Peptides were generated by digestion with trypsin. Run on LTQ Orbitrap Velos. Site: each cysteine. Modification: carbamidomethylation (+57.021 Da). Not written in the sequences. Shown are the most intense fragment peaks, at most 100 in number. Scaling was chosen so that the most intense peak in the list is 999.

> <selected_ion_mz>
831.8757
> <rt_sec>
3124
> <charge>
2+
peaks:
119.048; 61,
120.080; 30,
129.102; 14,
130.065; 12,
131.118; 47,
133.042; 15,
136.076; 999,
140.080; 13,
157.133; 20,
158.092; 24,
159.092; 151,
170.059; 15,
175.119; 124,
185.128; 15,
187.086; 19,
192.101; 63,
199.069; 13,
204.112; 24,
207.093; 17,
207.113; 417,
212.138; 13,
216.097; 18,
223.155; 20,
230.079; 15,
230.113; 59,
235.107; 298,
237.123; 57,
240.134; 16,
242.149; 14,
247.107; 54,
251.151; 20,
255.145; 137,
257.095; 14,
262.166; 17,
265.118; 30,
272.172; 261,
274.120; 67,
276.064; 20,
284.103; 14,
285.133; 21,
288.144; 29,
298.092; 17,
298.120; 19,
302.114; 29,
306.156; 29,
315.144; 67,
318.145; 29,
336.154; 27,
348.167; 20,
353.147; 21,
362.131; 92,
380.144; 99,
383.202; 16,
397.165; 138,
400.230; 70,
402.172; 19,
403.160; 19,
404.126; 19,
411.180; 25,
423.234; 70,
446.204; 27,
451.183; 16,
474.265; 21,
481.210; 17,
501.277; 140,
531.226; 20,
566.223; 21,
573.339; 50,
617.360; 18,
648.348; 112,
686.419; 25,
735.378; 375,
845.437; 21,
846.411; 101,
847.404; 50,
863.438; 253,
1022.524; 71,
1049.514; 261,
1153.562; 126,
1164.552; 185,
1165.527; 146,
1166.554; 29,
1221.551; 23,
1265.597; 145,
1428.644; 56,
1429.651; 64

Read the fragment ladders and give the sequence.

The precursor, m/z 831.8757 with charge state 2+, has neutral mass 1661.737 Da.

y series from the C-terminal end, starting value H2O + H+ (19.018):
y1 175.119: +156.101 = R
y2 272.172: +97.053 = P
y3 400.230: +128.058 = Q
y4 501.277: +101.047 = T
y5 648.348: +147.071 = F
y6 735.378: +87.030 = S
y7 863.438: +128.060 = Q
y8 1049.514: +186.076 = W
y9 1164.552: +115.038 = D
y10 1265.597: +101.045 = T
y11 1428.644: +163.047 = Y
What is left from the last y ion to MH+: 234.10 = tentatively A + Y, or F + S, or H + P, order unknown

So far the sequence reads [234.10 Da]YTDWQSFTQPR, with masses in place of the unread parts.

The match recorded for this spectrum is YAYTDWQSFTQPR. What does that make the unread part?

YA accounts for the 234.10 gap (calc. 234.100).
Calculated mass 1661.747 Da; observed 1661.737 Da.

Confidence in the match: highly likely, 90%
Explained peaks: immonium Y = 136.076 | a2 = 207.113 | y6 = 735.378 | b2 = 235.107 | y8 = 1049.514 | y2 = 272.172 | y7 = 863.438 | y9 = 1164.552 | immonium W = 159.092 | y10 = 1265.597 | y4 = 501.277 | y2-NH3 = 255.145 | y1 = 175.119 | y5 = 648.348 | y7-NH3 = 846.411 | internal YTD = 380.144 | internal YTD-H2O = 362.131 | y3 = 400.230 | internal WQ = 315.144 | internal DW-CO = 274.120 | y11 13C = 1429.651 | internal TQ = 230.113 | internal YT-CO = 237.123 | y11 = 1428.644 | internal YT-H2O = 247.107 | internal YT = 265.118 | immonium F = 120.080 | internal AYT-H2O = 318.145 | internal DW = 302.114 | internal AYT = 336.154 | y1-NH3 = 158.092 | internal YTDW = 566.223 | internal TDW = 403.160 | internal QS = 216.097 | b4-H2O = 481.210 | y3-NH3 = 383.202 | internal AYTD = 451.183